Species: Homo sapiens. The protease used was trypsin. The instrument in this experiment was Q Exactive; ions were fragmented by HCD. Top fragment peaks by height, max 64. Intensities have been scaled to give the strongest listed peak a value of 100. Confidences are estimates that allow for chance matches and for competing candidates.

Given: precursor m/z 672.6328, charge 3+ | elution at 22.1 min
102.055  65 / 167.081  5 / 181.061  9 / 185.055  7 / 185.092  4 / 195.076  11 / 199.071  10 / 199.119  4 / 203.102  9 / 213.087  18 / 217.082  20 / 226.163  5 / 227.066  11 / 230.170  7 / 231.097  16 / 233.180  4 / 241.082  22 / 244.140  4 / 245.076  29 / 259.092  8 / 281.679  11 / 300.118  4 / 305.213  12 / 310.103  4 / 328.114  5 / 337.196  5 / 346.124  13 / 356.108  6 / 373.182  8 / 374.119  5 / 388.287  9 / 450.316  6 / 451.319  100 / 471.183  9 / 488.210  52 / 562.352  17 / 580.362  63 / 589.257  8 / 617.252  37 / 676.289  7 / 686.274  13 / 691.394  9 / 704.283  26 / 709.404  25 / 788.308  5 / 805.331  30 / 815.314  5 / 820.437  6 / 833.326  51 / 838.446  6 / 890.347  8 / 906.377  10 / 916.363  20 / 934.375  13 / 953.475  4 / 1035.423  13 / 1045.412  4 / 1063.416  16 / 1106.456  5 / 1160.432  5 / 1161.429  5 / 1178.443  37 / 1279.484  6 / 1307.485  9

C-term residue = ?
Lysine [K].

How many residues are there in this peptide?
14 residues in total.

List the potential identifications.
1. RSEDESETEDEEEK[TMTpro] | near certain, 99%

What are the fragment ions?
ion	m/z
y1	451.319
immonium E	102.055
y2	580.362
b4	488.210
b7	833.326
b10	1178.443
b5	617.252
a7	805.331
ED internal	245.076
b6	704.283
y3	709.404
EE-H2O internal	241.082
SE internal	217.082
b8-H2O	916.363
ET-H2O internal	213.087
y2-H2O	562.352
b9	1063.416
ET internal	231.097
b6-H2O	686.274
a9	1035.423
b8	934.375
ESE internal	346.124
cleaved tag	305.213
ED-H2O internal	227.066
y2-H2O²⁺	281.679
SE-H2O internal	199.071
a8	906.377
b11	1307.485
b4-NH3	471.183
y3-H2O	691.394
ET-CO internal	203.102
EE internal	259.092
b3	373.182
a5	589.257
a6	676.289
y4	838.446
EDE-H2O internal	356.108
y4-H2O	820.437
a11	1279.484
b10-H2O M+1	1161.429
ESE-H2O internal	328.114
EDE internal	374.119
y1²⁺	226.163
b10-H2O	1160.432
b7-H2O	815.314
y5	953.475
b9-H2O	1045.412
b2	244.140

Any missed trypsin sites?
1: after R1.

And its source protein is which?
DNA replication licensing factor MCM3 (MCM3, P25205), residues 667 to 680.